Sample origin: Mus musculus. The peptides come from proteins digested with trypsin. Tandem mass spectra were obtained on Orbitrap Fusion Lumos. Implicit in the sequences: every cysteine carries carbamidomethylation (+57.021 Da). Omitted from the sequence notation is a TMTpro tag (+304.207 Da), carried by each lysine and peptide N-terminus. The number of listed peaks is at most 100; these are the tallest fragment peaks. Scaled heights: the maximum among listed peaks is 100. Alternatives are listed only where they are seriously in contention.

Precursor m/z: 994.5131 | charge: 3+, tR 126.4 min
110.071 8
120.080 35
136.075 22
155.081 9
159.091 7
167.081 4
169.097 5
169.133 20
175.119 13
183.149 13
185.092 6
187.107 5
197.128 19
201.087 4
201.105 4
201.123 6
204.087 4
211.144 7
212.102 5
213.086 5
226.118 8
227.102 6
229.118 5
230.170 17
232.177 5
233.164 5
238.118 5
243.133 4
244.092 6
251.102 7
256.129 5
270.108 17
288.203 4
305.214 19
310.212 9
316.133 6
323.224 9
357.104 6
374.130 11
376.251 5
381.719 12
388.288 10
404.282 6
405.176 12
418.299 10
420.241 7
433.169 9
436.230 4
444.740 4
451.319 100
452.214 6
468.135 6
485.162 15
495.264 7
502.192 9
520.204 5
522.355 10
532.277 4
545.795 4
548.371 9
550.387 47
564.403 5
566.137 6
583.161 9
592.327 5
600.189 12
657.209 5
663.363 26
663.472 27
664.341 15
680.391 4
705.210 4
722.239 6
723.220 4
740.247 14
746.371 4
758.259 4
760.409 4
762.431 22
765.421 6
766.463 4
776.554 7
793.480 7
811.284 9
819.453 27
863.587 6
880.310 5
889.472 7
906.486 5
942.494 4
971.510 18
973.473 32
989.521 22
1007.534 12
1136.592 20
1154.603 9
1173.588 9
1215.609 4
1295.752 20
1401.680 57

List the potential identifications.
GTEAVGSTFLEAIPMSLPPDVEFNR (99%)

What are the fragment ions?
1401.680 is y12, 120.080 is Imm-F, 973.473 is y8, 819.453 is b6, 663.363 is b4, 989.521 is b8-H2O, 762.431 is b5, 1136.592 is b9-H2O, 305.214 is tag ion, 664.341 is y5, 175.119 is y1, 1007.534 is b8, 1173.588 is y10, 1154.603 is b9, 316.133 is int PMS, 906.486 is b7, 592.327 is b3, 436.230 is y3